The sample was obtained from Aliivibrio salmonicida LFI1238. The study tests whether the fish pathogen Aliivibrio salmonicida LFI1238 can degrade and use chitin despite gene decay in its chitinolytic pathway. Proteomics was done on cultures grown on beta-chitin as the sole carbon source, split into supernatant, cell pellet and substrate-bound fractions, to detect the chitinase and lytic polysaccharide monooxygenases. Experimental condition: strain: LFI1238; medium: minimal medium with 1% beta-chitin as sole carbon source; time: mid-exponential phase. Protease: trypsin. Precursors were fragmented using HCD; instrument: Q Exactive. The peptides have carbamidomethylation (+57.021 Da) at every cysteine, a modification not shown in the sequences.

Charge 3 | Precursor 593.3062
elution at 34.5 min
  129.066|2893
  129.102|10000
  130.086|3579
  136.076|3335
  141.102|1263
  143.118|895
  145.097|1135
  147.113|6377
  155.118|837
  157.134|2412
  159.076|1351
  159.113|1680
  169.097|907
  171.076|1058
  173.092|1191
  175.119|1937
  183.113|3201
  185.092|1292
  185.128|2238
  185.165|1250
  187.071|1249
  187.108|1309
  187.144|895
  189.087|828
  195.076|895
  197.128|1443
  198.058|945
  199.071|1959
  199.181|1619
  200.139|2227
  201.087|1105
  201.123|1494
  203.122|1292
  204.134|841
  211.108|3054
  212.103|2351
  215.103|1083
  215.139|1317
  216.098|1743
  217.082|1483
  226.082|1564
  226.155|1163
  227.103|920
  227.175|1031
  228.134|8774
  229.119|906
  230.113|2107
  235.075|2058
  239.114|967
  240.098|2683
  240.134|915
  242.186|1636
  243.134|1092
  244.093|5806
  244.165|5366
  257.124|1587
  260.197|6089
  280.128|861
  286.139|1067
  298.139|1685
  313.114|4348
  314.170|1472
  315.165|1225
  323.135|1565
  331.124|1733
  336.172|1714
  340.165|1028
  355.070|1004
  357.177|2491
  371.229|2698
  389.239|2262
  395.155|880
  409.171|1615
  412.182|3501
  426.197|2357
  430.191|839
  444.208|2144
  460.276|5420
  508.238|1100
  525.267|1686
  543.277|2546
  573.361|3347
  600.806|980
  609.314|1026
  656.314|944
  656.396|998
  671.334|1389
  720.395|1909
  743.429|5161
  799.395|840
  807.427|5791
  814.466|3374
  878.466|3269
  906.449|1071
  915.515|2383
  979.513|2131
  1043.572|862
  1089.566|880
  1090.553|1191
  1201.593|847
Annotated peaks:
y1: 147.113
y2: 260.197
y3: 389.239
y4: 460.276
y5: 573.361
y6: 720.395
y7: 807.427
y8: 878.466
y9: 979.513
b2: 228.134
b3: 357.177
b4: 444.208
b5: 543.277
b6: 671.334
b7: 799.395
y1-H2O: 129.102
y1-NH3: 130.086
y2-H2O: 242.186
y3-H2O: 371.229
y6-CH4SO: 656.396
y7-CH4SO: 743.429
y8-CH4SO: 814.466
y9-CH4SO: 915.515
y10-CH4SO: 1043.572
y10-H2O: 1089.566
y10-NH3: 1090.553
y11-H2O++: 609.314
b2-NH3: 211.108
b4-H2O: 426.197
b5-H2O: 525.267
a2: 200.139
NES-H2O internal: 313.114
IAE internal: 314.170
SVQ internal: 315.165
NES internal: 331.124
NESV internal: 430.191
Interpretation: INESVQQTASM[Oxidation]IAELK [99%]
Mods: oxidation on M11
Molecular formula: C74H128N20O28S
Monoisotopic mass: 1776.8928 Da
Error: +2.3 ppm
Intensity explained: 52%
Bonds covered: 14 of 15
Protein match: Methyl-accepting chemotaxis protein (VSAL_I1636, B6EMD7)
Location: 356-371
Precursor neutral mass: 1776.897 Da
Order not fixed by the main ion series: I1-N2